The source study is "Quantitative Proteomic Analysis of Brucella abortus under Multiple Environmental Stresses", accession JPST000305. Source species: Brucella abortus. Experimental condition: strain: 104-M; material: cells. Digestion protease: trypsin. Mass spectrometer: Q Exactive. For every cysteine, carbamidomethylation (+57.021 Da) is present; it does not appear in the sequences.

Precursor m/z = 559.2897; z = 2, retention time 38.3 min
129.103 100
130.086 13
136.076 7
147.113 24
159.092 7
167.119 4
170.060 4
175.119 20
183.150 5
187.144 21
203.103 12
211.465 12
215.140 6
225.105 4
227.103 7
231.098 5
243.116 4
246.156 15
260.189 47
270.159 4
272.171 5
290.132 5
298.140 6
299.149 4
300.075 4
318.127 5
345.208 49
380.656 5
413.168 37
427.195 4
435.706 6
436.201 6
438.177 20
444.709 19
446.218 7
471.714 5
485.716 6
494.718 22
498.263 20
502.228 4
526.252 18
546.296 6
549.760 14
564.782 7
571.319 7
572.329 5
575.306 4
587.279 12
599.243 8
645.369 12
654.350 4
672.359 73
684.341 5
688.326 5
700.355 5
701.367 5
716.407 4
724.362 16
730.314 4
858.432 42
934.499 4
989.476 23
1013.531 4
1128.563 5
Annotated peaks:
y1-H2O: 129.103
y1-NH3: 130.086
y1: 147.113
imm. W: 159.092
b2-NH3: 243.116
PEA internal: 298.140
PEAD internal: 413.168
b3: 446.218
b4-NH3: 526.252
y5: 575.306
y6-H2O: 654.350
y6: 672.359
y7: 858.432
y8: 989.476
Interpretation: KMWPEADLK
Probability correct: 0.99
Modifications: none | Calculated monoisotopic mass: 1116.5638 Da | Precursor mass error: +1.0 ppm | Protein match: Proline iminopeptidase (pip, Q57F44) | Organism: Brucella abortus | Order not fixed by the main ion series: E5-L8